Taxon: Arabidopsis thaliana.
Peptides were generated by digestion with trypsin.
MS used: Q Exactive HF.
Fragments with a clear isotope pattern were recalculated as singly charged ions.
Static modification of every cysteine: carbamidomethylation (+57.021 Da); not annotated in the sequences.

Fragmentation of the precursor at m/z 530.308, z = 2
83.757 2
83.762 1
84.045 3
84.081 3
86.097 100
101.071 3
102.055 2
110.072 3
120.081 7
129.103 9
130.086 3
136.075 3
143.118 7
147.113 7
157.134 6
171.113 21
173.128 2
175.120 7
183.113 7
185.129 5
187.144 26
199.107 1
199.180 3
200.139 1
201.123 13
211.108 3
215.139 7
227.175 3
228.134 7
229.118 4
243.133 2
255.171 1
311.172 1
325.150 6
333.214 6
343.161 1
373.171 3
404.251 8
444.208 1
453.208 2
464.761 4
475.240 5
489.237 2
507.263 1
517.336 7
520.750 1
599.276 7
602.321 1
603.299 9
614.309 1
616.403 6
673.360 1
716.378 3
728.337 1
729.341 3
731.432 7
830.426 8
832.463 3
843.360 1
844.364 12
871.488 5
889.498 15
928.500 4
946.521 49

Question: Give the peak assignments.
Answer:
y1: 147.113
y3: 333.214
y4: 404.251
y5: 517.336
y6: 616.403
y7: 731.432
y9: 889.498
y10: 946.521
b2: 171.113
b3: 228.134
b5: 444.208
y1-H2O: 129.103
y1-NH3: 130.086
y9-H2O: 871.488
y10-H2O(2+): 464.761
b4-H2O: 311.172
a2: 143.118
a3: 200.139
int. IA-CO: 157.134
int. IA: 185.129
int. GTDV: 373.171
imm. K-NH3: 84.081
imm. L/I: 86.097

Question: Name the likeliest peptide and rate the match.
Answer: IGGTDVIASVK (high, 99%)

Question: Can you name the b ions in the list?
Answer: b2, b3 and b5.